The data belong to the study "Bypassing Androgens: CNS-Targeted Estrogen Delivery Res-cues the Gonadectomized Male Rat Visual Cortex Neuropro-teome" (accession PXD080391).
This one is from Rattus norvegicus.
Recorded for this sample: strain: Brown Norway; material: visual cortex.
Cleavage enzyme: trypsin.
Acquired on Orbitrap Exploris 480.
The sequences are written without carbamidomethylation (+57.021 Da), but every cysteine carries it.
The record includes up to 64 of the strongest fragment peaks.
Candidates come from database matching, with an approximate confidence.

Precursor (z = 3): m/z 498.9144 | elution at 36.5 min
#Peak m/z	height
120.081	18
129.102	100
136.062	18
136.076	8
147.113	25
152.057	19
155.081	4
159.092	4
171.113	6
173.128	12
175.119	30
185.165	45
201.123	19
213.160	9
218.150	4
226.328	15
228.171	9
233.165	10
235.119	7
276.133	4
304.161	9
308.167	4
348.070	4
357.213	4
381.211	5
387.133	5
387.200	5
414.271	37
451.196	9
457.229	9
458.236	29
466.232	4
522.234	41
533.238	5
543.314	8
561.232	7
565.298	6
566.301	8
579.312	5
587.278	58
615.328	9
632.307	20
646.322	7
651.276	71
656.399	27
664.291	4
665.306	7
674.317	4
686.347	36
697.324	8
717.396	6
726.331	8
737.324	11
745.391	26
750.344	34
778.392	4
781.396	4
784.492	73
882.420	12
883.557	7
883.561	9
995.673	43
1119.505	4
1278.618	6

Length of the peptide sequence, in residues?
Its length is 13 residues.

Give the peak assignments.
{"y1+ +R": 175.119, "y2+ +E": 304.161, "y3+ +M[+15.9949]": 451.196, "y4+ +A": 522.234, "y5+ +E": 651.276, "y6+ +V": 750.344, "b2+ +VK": 228.171, "b3+ +E": 357.213, "b6+ +GMS": 632.307, "b7+ +I": 745.391, "y3-CH4SO+": 387.200, "y4-CH4SO+": 458.236, "y5-CH4SO+": 587.278, "y6-CH4SO+": 686.347, "a7+": 717.396}

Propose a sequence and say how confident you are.
VKEGMSIVEAM[+15.9949]ER
Assignment confidence: 0.99
Likely interfering peptide: LVKLEPGLK/2 at m/z 498.83, with y1+ 147.113, b2+ 213.160, y4+ 414.271, y5+ 543.314, y6+ 656.399, y7+ 784.492, y8+ 883.561